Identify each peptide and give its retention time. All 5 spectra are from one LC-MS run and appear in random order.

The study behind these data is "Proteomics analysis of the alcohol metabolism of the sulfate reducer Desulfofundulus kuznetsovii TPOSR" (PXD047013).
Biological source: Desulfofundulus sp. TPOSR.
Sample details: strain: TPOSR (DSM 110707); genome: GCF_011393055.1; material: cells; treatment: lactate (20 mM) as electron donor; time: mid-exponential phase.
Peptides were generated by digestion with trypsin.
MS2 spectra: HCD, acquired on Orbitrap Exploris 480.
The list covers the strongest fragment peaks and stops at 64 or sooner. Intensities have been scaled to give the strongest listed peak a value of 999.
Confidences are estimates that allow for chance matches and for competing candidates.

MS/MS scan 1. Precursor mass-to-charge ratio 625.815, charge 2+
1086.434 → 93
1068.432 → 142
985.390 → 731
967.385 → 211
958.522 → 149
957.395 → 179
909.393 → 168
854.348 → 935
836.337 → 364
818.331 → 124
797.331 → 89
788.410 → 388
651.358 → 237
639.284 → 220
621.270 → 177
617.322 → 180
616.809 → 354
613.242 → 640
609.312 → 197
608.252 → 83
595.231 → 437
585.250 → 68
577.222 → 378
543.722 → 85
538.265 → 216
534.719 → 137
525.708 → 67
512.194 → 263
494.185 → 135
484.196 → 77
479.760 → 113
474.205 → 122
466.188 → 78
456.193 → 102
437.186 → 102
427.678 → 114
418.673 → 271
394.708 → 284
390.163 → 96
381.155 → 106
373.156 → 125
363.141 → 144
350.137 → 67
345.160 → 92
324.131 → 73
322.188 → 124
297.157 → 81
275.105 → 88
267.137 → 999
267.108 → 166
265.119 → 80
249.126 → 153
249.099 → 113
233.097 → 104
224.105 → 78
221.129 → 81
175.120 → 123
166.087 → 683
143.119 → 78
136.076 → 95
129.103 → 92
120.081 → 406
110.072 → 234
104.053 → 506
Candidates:
1) EYGIHLSEFR [99%]
Peaks accounted for: y1 (175.120), y2 (322.188), y4 (538.265), y5 (651.358), y6 (788.410), y6++ (394.708), y8 (958.522), y8++ (479.760), b3 (350.137), b2-H2O (275.105), a2 (265.119), precursor-H2O++ (616.809), Imm-H (110.072), Imm-F (120.081), Imm-Y (136.076)
Eluted at 27.2 min

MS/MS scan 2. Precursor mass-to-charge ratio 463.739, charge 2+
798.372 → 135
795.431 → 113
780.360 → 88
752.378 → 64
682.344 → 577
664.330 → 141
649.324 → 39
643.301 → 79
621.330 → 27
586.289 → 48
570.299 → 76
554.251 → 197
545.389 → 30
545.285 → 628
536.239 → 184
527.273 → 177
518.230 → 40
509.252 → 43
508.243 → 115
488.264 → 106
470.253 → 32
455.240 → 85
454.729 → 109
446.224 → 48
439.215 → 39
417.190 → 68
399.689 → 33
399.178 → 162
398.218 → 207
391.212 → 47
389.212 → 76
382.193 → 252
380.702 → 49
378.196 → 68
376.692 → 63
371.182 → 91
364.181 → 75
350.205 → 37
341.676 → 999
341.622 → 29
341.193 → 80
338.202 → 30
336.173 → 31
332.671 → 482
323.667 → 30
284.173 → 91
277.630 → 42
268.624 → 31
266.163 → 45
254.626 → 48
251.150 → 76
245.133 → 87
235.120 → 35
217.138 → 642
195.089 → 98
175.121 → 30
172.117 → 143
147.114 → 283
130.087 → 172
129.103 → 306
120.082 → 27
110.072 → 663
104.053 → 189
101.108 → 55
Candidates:
1) MLHGFGHK [99%]
Peaks accounted for: y1 (147.114), y2 (284.173), y3 (341.193), y4 (488.264), y5 (545.285), y6 (682.344), y6++ (341.676), y7 (795.431), y7++ (398.218), b2 (245.133), b3 (382.193), b4 (439.215), b5 (586.289), b6 (643.301), b7 (780.360), y1-H2O (129.103), y1-NH3 (130.087), y2-H2O (266.163), y4-H2O (470.253), b3-H2O (364.181), a2 (217.138), precursor-H2O++ (454.729), int. HG (195.089), int. LH (251.150), int. HGFG (399.178), int. LHGF (455.240), Imm-K (101.108), Imm-M (104.053), Imm-H (110.072), Imm-F (120.082)
Eluted at 11.3 min

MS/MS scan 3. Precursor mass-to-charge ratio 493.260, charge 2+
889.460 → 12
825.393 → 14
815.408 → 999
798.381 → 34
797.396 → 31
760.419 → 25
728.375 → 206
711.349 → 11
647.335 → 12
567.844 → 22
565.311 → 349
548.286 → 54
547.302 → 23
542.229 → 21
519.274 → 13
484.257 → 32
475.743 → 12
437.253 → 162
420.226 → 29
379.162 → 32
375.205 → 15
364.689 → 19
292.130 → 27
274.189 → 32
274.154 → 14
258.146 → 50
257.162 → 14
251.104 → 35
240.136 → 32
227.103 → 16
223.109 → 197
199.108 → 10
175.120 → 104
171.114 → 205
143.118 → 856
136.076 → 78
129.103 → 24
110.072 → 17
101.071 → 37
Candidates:
1) GISYQYVR [99%]
Peaks accounted for: y1 (175.120), y2 (274.189), y3 (437.253), y4 (565.311), y5 (728.375), y5++ (364.689), y6 (815.408), b2 (171.114), b3 (258.146), y2-NH3 (257.162), y3-NH3 (420.226), y4-H2O (547.302), y4-NH3 (548.286), y5-NH3 (711.349), y6-H2O (797.396), y6-NH3 (798.381), b3-H2O (240.136), a2 (143.118), precursor-H2O++ (484.257), int. SY-CO (223.109), int. SY (251.104), int. YQ (292.130), int. SYQ (379.162), int. SYQY (542.229), Imm-Q (101.071), Imm-Y (136.076)
Eluted at 20.2 min

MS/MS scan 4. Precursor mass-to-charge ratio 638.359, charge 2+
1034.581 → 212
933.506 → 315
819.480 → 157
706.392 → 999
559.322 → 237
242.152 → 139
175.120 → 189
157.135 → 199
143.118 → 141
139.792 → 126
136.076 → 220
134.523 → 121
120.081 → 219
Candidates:
1) AGLTNIFAELAR [99%]
Peaks accounted for: y1 (175.120), y5 (559.322), y6 (706.392), y7 (819.480), y8 (933.506), y9 (1034.581), b3 (242.152), Imm-F (120.081)
Eluted at 44.5 min

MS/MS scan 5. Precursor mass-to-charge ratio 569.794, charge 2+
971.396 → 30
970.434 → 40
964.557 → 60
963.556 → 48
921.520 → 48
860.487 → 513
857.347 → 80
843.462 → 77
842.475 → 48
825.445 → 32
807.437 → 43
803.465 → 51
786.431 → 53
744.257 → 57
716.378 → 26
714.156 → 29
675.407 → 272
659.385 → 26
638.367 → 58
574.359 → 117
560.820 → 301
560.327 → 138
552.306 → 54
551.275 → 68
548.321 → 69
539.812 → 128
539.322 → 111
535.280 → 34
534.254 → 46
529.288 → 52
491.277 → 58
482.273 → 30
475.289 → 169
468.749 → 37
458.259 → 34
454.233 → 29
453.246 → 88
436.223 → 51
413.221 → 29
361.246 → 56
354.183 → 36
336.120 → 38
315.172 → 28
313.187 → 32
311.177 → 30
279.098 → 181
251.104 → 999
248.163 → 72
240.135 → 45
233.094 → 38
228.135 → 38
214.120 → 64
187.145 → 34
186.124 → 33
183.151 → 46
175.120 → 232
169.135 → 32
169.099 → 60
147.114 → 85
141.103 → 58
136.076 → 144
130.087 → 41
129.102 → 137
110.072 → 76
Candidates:
1) DYGQTVNLTK [99%]
Peaks accounted for: y1 (147.114), y2 (248.163), y3 (361.246), y4 (475.289), y5 (574.359), y6 (675.407), y7 (803.465), y8 (860.487), b2 (279.098), b3 (336.120), y1-H2O (129.102), y1-NH3 (130.087), y4-NH3 (458.259), y8-H2O (842.475), y8-NH3 (843.462), a2 (251.104), int. VN-CO (186.124), int. VN (214.120), int. NL (228.135), Imm-Y (136.076)
Eluted at 18.6 min